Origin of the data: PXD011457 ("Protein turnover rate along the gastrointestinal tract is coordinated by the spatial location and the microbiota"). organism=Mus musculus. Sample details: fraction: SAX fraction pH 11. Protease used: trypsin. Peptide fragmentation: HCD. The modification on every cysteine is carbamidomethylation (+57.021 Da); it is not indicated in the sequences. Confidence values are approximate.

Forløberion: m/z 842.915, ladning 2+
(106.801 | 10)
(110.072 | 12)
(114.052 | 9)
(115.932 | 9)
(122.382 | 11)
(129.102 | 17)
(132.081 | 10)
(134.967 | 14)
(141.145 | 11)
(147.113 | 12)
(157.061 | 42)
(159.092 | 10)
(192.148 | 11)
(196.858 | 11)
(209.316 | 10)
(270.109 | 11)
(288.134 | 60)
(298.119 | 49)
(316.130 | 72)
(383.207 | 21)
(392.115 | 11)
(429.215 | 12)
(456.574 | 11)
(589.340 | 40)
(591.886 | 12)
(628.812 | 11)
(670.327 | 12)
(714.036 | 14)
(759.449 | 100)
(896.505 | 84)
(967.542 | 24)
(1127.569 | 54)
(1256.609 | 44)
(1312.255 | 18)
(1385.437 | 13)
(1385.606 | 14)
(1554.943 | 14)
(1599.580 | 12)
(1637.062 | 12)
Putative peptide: EWIECAHGIGGTRAK - 99%
Mods: only the fixed ones | Monoisotopic mass: 1683.8151 Da | Explained intensity: 65% | Precursor neutral mass: 1683.815 Da
Ion assignments:
m/z 147.113: y1
m/z 589.340: y6
m/z 759.449: y8
m/z 896.505: y9
m/z 967.542: y10
m/z 1127.569: y11
m/z 1256.609: y12
m/z 628.812: y12^2+
m/z 316.130: b2
m/z 429.215: b3
m/z 129.102: y1-H2O
m/z 298.119: b2-H2O
m/z 288.134: a2
m/z 110.072: immonium H
m/z 159.092: immonium W